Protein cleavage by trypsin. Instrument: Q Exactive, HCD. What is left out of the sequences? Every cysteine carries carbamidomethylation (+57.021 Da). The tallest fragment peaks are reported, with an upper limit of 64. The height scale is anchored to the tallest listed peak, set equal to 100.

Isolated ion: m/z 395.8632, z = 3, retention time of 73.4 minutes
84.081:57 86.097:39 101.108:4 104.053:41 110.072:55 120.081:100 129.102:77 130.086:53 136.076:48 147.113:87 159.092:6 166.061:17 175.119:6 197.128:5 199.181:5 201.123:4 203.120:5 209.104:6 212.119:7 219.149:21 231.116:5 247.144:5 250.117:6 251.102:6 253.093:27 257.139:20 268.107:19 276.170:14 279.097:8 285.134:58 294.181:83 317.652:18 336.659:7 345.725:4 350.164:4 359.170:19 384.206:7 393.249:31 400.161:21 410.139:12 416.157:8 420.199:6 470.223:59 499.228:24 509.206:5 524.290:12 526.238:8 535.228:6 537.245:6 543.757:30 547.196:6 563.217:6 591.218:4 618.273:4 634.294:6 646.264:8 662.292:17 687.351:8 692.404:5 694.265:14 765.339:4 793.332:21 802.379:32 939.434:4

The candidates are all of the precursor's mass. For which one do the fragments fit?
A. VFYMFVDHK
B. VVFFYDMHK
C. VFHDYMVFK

Best fit: C

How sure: 99%
Peak labels: 84.081 [imm(K-NH3)], 101.108 [imm(K)], 104.053 [imm(M)], 110.072 [imm(H)], 120.081 [imm(F)], 129.102 [y1-H2O], 130.086 [y1-NH3], 136.076 [imm(Y)], 147.113 [y1], 197.128 [y3++], 203.120 [internal MV-CO], 219.149 [a2], 231.116 [internal MV], 247.144 [b2], 250.117 [b4++], 251.102 [internal DY-CO], 253.093 [internal HD], 257.139 [internal FH-CO], 276.170 [y2-H2O], 279.097 [internal DY], 285.134 [internal FH], 294.181 [y2], 384.206 [b3], 393.249 [y3], 400.161 [internal FHD], 410.139 [internal DYM], 416.157 [internal HDY], 470.223 [y7++], 499.228 [b4], 509.206 [internal DYMV], 524.290 [y4], 543.757 [y8++], 547.196 [internal HDYM], 634.294 [a5], 662.292 [b5], 687.351 [y5], 765.339 [a6], 793.332 [b6], 802.379 [y6], 939.434 [y7]